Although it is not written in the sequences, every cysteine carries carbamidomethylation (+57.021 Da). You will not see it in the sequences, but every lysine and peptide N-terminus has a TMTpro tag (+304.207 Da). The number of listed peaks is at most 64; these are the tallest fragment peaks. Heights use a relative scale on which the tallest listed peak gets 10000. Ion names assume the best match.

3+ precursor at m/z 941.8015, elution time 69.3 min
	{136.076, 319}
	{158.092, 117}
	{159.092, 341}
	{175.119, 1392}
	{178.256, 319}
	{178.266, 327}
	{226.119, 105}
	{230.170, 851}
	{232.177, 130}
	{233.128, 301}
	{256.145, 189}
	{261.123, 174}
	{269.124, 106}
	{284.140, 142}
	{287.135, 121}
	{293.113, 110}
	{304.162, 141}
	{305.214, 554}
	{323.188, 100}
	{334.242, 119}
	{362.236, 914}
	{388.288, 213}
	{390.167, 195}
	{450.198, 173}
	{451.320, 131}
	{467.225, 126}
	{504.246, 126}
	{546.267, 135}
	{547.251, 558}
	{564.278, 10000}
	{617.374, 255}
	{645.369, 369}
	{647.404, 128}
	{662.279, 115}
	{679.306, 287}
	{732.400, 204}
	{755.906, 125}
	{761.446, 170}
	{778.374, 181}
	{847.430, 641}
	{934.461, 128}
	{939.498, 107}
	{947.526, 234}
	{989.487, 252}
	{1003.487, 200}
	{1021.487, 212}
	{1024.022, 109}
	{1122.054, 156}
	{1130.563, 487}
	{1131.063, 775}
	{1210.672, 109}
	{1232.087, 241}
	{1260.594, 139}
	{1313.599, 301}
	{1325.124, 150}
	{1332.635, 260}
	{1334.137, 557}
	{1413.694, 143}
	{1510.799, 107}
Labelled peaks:
136.076  imm(Y)
158.092  y1-NH3
159.092  imm(W)
175.119  y1
233.128  internal PY-CO
256.145  internal PW-CO
261.123  internal PY
284.140  internal PW
287.135  y2-NH3
293.113  internal YE
304.162  y2
305.214  intact tag
334.242  a1
362.236  b1
390.167  internal PYE
450.198  y3-NH3
467.225  y3
546.267  y4-H2O
547.251  y4-NH3
564.278  y4
617.374  a3
645.369  b3
647.404  internal KVD
662.279  y5-NH3
679.306  y5
732.400  b4
755.906  y9(2+)
761.446  internal NKVD
778.374  y6
847.430  b5
934.461  b6
1003.487  b7-H2O
1021.487  b7
1122.054  b14-NH3(2+)
1130.563  b14(2+)
1131.063  b14(2+) 13C
1210.672  y7
1313.599  b9
1510.799  y9
Potential peptides: {"GPWSDSSYEWNKVDPYER": "99%"}
Mods: only the fixed ones; Chemical formula: C116[13C]14H185N27[15N]4O39; Calculated mass: 2822.3797 Da; Precursor mass error: +1.1 ppm; Share of listed intensity explained: 82%; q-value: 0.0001; Species: Mus musculus; Precursor neutral mass: 2822.383 Da

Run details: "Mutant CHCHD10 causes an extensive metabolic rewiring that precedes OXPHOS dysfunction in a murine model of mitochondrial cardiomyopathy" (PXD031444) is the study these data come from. The sample under study is from Mus musculus. Sample conditions: material: heart. Protease: trypsin. Spectra were acquired by HCD fragmentation; the instrument was Orbitrap Fusion Lumos.